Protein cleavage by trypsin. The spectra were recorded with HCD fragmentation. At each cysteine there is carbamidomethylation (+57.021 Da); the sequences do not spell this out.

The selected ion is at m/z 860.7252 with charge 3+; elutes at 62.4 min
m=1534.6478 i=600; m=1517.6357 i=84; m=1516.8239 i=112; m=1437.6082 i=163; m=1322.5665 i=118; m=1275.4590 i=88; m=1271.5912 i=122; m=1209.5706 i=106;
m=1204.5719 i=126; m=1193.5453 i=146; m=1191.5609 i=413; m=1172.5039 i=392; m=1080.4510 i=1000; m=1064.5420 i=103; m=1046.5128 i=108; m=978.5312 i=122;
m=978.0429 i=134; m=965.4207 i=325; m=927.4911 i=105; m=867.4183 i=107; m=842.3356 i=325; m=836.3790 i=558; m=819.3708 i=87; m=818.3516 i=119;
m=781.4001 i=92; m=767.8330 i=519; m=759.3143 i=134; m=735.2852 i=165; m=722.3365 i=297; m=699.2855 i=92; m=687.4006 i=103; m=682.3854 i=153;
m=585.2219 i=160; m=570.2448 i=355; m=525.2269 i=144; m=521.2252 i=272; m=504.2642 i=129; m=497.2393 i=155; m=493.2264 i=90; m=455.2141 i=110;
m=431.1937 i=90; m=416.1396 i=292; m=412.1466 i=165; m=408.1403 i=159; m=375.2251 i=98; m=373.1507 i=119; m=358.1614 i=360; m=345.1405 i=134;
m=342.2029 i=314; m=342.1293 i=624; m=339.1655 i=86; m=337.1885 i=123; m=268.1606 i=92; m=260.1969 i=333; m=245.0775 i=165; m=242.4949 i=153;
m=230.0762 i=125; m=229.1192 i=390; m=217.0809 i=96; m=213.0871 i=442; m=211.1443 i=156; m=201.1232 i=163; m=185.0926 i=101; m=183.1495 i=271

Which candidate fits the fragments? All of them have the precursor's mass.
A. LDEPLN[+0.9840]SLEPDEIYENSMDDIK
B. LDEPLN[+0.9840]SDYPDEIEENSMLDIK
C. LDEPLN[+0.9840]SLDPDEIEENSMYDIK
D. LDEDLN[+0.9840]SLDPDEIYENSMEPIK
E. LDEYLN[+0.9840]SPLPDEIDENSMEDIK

E
Count the b and y ions that match: 5 for A, 5 for B, 5 for C, 3 for D and 16 for E.

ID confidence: very likely
Not ruled out: LDEYLNSPLPDEIDENSMEDIK as its M+1 isotope (long shot)
Peak annotations for the first candidate: int PL-CO (183.1495) | int SP (185.0926) | a2 (201.1232) | int PL (211.1443) | int PD (213.0871) | int DE-CO (217.0809) | b2 (229.1192) | int DE (245.0775) | y2 (260.1969) | int PDE (342.1293) | b3 (358.1614) | y3 (375.2251) | int DEY (408.1403) | int LPDE (455.2141) | a4 (493.2264) | y4 (504.2642) | b4 (521.2252) | int PDEID (570.2448) | int PDEIDE (699.2855) | y6 (722.3365) | y13-NH3 2+ (759.3143) | y13 2+ (767.8330) | b7-H2O (818.3516) | y7-NH3 (819.3708) | b7 (836.3790) | y8 (965.4207) | b9 (1046.5128) | y9 (1080.4510) | y10 (1193.5453) | y11 (1322.5665) | y12 (1437.6082) | y13-NH3 (1517.6357) | y13 (1534.6478)